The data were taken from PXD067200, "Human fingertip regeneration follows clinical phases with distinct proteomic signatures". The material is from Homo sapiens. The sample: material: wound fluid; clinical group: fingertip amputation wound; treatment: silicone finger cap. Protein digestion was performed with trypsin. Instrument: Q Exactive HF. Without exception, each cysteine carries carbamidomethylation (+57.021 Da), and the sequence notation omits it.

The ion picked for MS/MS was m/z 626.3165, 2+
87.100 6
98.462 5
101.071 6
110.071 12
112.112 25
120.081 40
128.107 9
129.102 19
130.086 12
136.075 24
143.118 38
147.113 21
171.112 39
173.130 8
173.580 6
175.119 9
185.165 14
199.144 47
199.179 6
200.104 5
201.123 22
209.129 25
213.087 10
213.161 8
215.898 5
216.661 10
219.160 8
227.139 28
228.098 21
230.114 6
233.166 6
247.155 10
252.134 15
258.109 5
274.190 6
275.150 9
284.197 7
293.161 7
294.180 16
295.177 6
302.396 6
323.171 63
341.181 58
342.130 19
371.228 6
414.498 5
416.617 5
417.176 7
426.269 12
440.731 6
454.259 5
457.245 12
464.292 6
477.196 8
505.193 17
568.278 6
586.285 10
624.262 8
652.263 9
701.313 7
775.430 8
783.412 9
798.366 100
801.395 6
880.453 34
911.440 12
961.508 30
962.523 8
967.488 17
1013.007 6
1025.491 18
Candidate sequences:
1. [Delta:H(2)C(2)]-ISNIPDEYFK | fairly confident
Modifications: an acetaldehyde adduct on the N-terminus
Error: +0.1 ppm
Cleavages seen: 8 of 9
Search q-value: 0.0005
From protein: Lumican (LUM, P51884)
Measured neutral mass: 1250.618 Da
Order taken from the database: I1-S2
Labelled peaks:
| m/z | ion |
|---|---|
| 147.113 | y1+ |
| 294.180 | y2+ |
| 457.245 | y3+ |
| 586.285 | y4+ |
| 701.313 | y5+ |
| 798.366 | y6+ |
| 911.440 | y7+ |
| 1025.491 | y8+ |
| 227.139 | b2+ |
| 341.181 | b3+ |
| 454.259 | b4+ |
| 129.102 | y1-H2O+ |
| 130.086 | y1-NH3+ |
| 568.278 | y4-H2O+ |
| 209.129 | b2-H2O+ |
| 323.171 | b3-H2O+ |
| 112.112 | a1+ |
| 199.144 | a2+ |
| 426.269 | a4+ |
| 213.087 | int PD |
| 342.130 | int PDE |
| 505.193 | int PDEY |
| 652.263 | int PDEYF |
| 120.081 | imm. F |
| 136.075 | imm. Y |